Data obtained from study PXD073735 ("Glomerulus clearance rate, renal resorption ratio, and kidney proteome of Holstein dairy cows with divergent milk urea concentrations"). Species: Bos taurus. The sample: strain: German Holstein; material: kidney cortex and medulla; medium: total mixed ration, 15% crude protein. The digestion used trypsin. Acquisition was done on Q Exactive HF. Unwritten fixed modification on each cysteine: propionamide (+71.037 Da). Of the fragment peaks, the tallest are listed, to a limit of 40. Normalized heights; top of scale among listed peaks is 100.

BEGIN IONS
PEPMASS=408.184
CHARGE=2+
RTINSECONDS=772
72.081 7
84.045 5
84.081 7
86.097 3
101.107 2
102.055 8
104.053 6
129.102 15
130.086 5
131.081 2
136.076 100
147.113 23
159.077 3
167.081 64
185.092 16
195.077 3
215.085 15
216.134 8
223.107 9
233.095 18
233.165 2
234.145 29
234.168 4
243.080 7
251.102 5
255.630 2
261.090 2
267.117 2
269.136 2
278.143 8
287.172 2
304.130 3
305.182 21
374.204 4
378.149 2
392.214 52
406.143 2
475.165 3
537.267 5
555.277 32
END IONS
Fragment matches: 84.045 [imm(E-H2O)], 84.081 [imm(K-NH3)], 101.107 [imm(K)], 102.055 [a(1)], 104.053 [imm(M)], 129.102 [y(1)-H2O], 130.086 [y(1)-NH3], 131.081 [int SA-CO], 136.076 [imm(Y)], 147.113 [y(1)], 159.077 [int SA], 216.134 [y(2)-H2O], 223.107 [int YS-CO], 233.095 [a(2)], 234.145 [y(2)], 243.080 [b(2)-H2O], 251.102 [int YS], 261.090 [b(2)], 269.136 [y(5)-H2O++], 278.143 [y(5)++], 287.172 [y(3)-H2O], 305.182 [y(3)], 374.204 [y(4)-H2O], 392.214 [y(4)], 406.143 [b(3)-H2O], 537.267 [y(5)-H2O], 555.277 [y(5)]
Possible peptides:
- EMYSASK	high
Chemical formula: C34H54N8O13S | Matched intensity: 75% | Bonds covered: 5 of 6 | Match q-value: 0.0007 | Protein's organism: Bos taurus | Precursor neutral mass: 814.353 Da | Residues whose order the peaks leave open: E1-M2